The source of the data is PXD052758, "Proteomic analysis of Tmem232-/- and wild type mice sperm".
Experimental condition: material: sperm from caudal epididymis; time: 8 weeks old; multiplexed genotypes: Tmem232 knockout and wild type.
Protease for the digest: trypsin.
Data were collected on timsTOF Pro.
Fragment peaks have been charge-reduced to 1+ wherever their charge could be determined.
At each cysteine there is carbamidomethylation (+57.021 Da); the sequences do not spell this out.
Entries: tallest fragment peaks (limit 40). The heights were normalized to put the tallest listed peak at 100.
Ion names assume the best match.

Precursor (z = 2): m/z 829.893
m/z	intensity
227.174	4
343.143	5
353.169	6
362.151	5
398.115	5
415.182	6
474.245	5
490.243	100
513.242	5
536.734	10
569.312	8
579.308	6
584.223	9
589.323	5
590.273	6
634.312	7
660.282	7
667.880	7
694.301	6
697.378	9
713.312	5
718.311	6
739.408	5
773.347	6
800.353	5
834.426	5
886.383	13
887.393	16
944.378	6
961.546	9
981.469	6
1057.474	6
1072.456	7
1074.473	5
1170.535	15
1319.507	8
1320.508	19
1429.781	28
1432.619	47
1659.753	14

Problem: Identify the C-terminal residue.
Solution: The residue is arginine (R).

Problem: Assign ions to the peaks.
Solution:
m/z 490.243: y4
m/z 415.182: y7^2
m/z 886.383: y8
m/z 1072.456: y9
m/z 536.734: y9^2
m/z 1319.507: y11
m/z 1432.619: y12
m/z 773.347: y13^2
m/z 227.174: b2
m/z 569.312: b5-H2O

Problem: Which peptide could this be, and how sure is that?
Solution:
1. LLISCWGHSDPSMR (secure)

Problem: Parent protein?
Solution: 5'-3' exonuclease PLD3 (Pld3, O35405), residues 360 to 373.

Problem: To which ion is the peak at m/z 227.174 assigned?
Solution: m/z 227.174 represents b2, namely the first 2 residues (LL), charge 1+.

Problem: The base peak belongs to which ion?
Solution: Ion: y4. m/z: 490.243. Corresponds to the last 4 residues (PSMR), charge 1+.